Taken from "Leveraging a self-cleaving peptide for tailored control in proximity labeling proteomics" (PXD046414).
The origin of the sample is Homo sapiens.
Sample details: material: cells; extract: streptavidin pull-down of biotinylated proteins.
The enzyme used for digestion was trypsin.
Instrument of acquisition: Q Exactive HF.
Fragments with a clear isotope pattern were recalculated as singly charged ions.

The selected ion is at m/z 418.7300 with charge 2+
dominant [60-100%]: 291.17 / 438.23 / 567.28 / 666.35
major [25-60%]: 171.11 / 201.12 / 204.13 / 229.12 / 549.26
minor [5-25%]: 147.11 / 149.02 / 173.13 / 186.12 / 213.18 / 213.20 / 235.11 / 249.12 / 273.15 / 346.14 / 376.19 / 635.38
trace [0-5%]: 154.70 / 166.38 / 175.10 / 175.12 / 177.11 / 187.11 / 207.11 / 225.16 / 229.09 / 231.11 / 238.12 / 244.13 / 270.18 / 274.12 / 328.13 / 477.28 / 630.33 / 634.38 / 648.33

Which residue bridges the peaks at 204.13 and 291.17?
Peak-to-peak difference 87.04; matches serine (S), residue mass 87.03.

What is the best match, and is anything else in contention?
GIVEFSGK
Estimated confidence: high
Lower-ranked matches: none

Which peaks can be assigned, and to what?
y1 +K 147.11; y2 +G 204.13; y3 +S 291.17; y4 +F 438.23; y5 +E 567.28; y6 +V 666.35; b2 +GI 171.11; b3 +V 270.18; y2-18 186.12; y2-17 187.11; y3-18 273.15; y5-18 549.26; y6-18 648.33; internal-VE-28 201.12; internal-FS-28 207.11; internal-VE 229.12; internal-FS 235.11; internal-VEF 376.19

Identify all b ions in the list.
b2 and b3.

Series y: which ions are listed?
y1, y2, y3, y4, y5 and y6.

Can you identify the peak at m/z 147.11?
At m/z 147.11: y1, corresponding to the last residue (K), charge 1+.

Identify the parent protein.
Non-POU domain-containing octamer-binding protein (NONO, Q15233), residues 191 to 198.